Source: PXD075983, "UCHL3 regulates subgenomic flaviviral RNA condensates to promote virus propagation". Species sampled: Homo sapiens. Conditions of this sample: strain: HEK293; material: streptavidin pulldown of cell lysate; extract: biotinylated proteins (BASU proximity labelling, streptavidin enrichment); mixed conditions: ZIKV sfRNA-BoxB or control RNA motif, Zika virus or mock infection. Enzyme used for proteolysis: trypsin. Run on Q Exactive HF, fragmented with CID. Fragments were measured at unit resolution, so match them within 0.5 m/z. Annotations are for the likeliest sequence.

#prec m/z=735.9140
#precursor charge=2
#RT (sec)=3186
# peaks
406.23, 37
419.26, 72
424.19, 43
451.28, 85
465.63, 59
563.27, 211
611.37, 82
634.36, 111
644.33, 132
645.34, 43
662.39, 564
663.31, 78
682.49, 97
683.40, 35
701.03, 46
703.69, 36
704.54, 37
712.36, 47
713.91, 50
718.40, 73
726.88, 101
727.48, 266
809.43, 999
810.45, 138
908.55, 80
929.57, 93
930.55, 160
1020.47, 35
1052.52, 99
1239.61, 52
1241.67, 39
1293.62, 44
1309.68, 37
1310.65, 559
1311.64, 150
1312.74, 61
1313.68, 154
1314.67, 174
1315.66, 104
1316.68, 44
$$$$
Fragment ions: y1 +K[TMTpro] 451.28; y2 +C[Carbamidomethyl] 611.37; y3 +T 712.36; y4 +P 809.43; y5 +V 908.55; y7 +GS 1052.52; b1 +[TMTpro]-N 419.26; b3 +GS 563.27; b4 +V 662.39; b7 +PTC[Carbamidomethyl] 1020.47; b4-H2O 644.33; a4 634.36; parent-H2O++ 726.88; b4 M+1 663.31; y4 M+1 810.45
Suggested sequence: [TMTpro]-NGSVPTC[Carbamidomethyl]K[TMTpro]
Estimated confidence: firm, 99%
Modifications: a TMTpro tag on the N-terminus, carbamidomethylation on C7 and a TMTpro tag on K8
Calculated mass: 1469.8157 Da
Precursor error: -1.6 ppm
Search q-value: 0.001
Protein: Unconventional myosin-Ib (MYO1B, O43795)
Taxon: Homo sapiens
Neutral mass: 1469.813 Da